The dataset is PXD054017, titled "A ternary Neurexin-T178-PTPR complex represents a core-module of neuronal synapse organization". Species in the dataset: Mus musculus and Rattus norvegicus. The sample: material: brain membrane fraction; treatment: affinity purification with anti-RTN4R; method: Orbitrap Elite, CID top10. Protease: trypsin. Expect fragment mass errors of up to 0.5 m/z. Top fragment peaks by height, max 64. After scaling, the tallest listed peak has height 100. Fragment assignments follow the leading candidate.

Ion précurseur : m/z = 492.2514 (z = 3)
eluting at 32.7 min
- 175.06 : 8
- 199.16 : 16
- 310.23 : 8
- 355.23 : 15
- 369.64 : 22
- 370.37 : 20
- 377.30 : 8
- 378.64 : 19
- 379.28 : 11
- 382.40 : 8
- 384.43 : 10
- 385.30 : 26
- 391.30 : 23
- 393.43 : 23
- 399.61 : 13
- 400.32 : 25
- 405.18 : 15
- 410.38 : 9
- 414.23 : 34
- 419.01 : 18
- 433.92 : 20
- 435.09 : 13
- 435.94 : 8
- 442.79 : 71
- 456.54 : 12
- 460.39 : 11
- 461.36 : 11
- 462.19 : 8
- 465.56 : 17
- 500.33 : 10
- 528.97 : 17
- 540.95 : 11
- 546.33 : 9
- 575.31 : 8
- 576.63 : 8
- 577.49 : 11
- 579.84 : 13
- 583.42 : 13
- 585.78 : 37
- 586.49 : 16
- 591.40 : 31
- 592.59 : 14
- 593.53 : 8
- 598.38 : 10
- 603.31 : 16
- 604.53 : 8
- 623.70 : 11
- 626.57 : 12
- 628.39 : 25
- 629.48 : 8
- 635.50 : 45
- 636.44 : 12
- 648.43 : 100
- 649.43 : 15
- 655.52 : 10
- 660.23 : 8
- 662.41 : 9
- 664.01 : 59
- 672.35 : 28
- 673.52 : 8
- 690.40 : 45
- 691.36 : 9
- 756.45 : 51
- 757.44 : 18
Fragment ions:
175.06,y1 +R
377.30,y3 +TT
591.40,y5 +LT
648.43,y6 +G
393.43,y7++ +H
528.97,y10++ +PSS
603.31,b5
690.40,b6 +S
414.23,b7++ +H
442.79,b8++ +G
672.35,b6-H2O
391.30,a3
575.31,a5
592.59,y5 isotope
649.43,y6 isotope
673.52,b6-H2O isotope
691.36,b6 isotope
Candidates:
* [+27.9949]-RSFPSSHGLTTTR (70%)
* RS[+27.9949]FPSSHGLTTTR (10%)
* something unlisted (20%)
Positional isomers that this scan does not fully resolve.